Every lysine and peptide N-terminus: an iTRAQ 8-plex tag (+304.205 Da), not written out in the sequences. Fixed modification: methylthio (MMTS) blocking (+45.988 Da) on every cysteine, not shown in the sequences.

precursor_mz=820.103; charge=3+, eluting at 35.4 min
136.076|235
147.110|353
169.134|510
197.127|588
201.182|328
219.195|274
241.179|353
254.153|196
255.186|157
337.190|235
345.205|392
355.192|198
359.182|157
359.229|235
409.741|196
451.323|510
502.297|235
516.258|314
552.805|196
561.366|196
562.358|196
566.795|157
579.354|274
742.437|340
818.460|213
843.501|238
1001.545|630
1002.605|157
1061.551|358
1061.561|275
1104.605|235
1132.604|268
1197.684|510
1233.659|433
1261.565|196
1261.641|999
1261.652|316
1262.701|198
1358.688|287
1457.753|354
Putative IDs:
#1 LREDENAEPVGTTYQK (99%)
Modified residues: only the fixed ones; Bond coverage: 9 of 15; Protein match: Drebrin (DBN1, Q16643); Position in protein: 150-165; Species: Homo sapiens; Precursor neutral mass: 2457.287 Da; Residues the ladder does not order: L1-D4, E5-N6, G11-T12, Y14-Q15
Interpreted peaks: 451.323 y1, 742.437 y3, 843.501 y4, 1001.545 y6, 1197.684 y8, 818.460 b4, 409.741 b4++, 1061.551 b6, 1132.604 b7, 566.795 b7++, 1261.641 b8, 1358.688 b9, 1457.753 b10, 561.366 y2-H2O, 562.358 y2-NH3, 169.134 internal-PV-CO, 197.127 internal-PV, 254.153 internal-PVG, 136.076 immonium Y

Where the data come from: The analysed material came from Homo sapiens. Conditions of this sample: strain: Calu-3; material: cells. Enzyme: trypsin. Run on TripleTOF 5600.